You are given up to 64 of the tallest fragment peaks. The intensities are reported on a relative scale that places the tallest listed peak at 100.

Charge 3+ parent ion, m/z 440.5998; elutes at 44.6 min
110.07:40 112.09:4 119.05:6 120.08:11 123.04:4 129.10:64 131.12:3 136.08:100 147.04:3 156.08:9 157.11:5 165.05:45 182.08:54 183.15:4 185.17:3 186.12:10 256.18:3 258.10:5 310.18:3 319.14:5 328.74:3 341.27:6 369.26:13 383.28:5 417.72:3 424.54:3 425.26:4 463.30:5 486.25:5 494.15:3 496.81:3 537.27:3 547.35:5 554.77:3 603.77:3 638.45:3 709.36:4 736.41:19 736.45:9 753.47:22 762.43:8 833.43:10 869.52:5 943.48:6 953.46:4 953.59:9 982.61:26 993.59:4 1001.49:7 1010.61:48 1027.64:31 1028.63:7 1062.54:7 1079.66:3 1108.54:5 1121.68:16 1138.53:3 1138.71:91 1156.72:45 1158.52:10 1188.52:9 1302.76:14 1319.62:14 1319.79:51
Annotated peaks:
- 182.08: y1+
- 310.18: y2+
- 383.28: b3+
- 638.45: b5+
- 753.47: b6+
- 953.59: b8+
- 1010.61: b9+
- 1138.71: b10+
- 736.45: b6-NH3+
- 993.59: b9-NH3+
- 496.81: b9-H2O++
- 1121.68: b10-NH3+
- 1319.79: prec+
- 369.26: internal-IVR
- 112.09: Imm-R-NH3
- 136.08: Imm-Y
Assignment: RIIVRDLSGKY [near certain]
Modified residues: none | Chemical formula: C59H102N18O16 | Precursor error: +4.1 ppm | Share of listed intensity explained: 47% | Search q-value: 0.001 | From protein: Ral GTPase-activating protein subunit alpha-1 (RALGAPA1, Q6GYQ0) | Observed mass: 1318.778 Da | Order taken from the database: R1-I3, V4-R5, L7-S8

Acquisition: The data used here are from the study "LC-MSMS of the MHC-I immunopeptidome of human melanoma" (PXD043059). The biological source of the sample is Homo sapiens. Experimental condition: extract: MHC class I immunoprecipitated peptides. These peptides were analyzed without prior protease digestion. These spectra were measured on orbitrap.